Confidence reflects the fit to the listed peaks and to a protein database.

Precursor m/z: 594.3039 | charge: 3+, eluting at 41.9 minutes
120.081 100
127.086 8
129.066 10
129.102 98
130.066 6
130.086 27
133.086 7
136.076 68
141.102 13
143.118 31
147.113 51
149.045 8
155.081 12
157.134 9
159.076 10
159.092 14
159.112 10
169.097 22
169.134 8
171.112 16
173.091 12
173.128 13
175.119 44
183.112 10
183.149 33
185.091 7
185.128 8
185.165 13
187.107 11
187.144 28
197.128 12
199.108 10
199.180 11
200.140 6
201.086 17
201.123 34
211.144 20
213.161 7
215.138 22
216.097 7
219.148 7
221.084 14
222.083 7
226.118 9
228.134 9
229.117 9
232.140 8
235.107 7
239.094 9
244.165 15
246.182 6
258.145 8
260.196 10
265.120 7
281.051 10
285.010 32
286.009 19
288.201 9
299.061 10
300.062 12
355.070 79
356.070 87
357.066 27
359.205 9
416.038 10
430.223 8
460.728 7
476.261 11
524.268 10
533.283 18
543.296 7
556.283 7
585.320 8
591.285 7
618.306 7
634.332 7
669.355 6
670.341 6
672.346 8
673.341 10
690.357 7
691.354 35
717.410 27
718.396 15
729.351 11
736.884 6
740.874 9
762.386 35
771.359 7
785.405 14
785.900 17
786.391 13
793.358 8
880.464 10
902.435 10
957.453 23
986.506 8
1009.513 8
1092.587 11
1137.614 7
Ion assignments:
120.081: imm. F
175.119: y1
232.140: y2
460.728: b8++
476.261: b4
533.283: y5
591.285: b5
634.332: y6
673.341: y7-H2O
691.354: y7
762.386: y8
902.435: b8-H2O
Best match: (-17.03)-QHKVDIESVAGTGPFGR
Confidence: 0.99
Modifications: cyclisation to pyroglutamate on the N-terminus | Elemental formula: C78H121N23O25 | Monoisotopic mass: 1779.8904 Da | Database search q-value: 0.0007 | Neutral mass: 1779.890 Da

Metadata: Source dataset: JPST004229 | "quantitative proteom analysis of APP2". The analysed material came from Arabidopsis thaliana. The study examines how Rubisco large subunit (RbcL) in Arabidopsis is processed at its N-terminus by chloroplast aminopeptidases (MetAP1C, AMPP2) and the acetyltransferase GNAT7. It asks how disrupting this pathway affects Rubisco assembly, stimulation and stability. This dataset is a quantitative proteome analysis related to AMPP2. Protein cleavage by trypsin. Spectra from Orbitrap Exploris 480, fragmentation method HCD.